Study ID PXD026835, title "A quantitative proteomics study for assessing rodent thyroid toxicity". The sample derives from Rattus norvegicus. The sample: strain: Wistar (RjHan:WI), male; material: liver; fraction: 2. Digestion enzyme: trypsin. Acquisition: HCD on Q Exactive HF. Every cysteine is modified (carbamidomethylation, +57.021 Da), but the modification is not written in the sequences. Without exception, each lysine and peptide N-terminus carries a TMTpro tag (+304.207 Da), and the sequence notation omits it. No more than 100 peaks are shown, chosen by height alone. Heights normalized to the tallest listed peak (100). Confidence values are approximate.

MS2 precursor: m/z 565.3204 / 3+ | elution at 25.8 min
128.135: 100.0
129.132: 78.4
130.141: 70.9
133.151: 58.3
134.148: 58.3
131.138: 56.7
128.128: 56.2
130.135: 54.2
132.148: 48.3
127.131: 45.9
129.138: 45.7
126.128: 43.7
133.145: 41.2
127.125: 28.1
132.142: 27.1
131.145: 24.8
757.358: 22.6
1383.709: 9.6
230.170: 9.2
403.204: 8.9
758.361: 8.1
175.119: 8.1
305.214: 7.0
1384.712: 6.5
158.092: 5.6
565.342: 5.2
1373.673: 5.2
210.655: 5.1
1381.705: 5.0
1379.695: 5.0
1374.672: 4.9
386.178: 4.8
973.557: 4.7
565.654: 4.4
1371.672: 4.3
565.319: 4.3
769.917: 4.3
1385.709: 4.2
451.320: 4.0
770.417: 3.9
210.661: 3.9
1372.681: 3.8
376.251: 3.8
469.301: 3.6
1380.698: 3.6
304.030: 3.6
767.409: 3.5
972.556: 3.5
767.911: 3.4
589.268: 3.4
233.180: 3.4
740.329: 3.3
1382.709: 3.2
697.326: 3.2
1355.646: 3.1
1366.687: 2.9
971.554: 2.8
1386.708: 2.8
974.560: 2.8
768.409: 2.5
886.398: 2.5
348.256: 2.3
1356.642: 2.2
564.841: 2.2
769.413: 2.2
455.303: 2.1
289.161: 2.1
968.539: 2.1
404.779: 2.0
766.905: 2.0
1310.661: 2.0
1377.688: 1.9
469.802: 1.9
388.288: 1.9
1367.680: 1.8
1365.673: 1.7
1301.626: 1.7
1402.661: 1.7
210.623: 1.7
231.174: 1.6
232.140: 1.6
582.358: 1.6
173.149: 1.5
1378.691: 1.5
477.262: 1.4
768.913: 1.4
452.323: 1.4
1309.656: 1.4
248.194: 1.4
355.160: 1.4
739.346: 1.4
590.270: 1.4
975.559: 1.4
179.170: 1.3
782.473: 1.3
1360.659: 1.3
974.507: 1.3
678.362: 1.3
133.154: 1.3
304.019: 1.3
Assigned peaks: reporter ion = 128.135, reporter ion = 129.132, reporter ion = 130.141, reporter ion = 133.151, reporter ion = 134.148, reporter ion = 131.138, reporter ion = 128.128, reporter ion = 130.135, reporter ion = 132.148, reporter ion = 127.131, reporter ion = 129.138, reporter ion = 126.128, reporter ion = 133.145, reporter ion = 127.125, reporter ion = 132.142, reporter ion = 131.145, y8 = 757.358, y4 = 403.204, y8 isotope = 758.361, y1 = 175.119, cleaved tag = 305.214, y1-NH3 = 158.092, y4-NH3 = 386.178, precursor+++ isotope = 565.654, precursor+++ = 565.319, b1 = 376.251, b3++ = 469.301, y6 = 589.268, y8-NH3 = 740.329, y9 = 886.398, a1 = 348.256, y3 = 289.161, b2++ = 404.779, b3++ isotope = 469.802, y2 = 232.140, int. EPAG = 355.160, y8-H2O = 739.346, y6 isotope = 590.270, reporter ion = 133.154
ID: AKEPAGENGGR
Estimated confidence: 99%
Runners-up: n/a
Modifications: only the fixed ones | Chemical formula: C59[13C]14H122N18[15N]4O23 | Monoisotopic mass: 1692.9404 Da | Error: -0.6 ppm | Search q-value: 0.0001 | Protein: NADPH--cytochrome P450 reductase (Por, P00388) | Species: Rattus norvegicus | Residues whose order the peaks leave open: P4-A5, G6-E7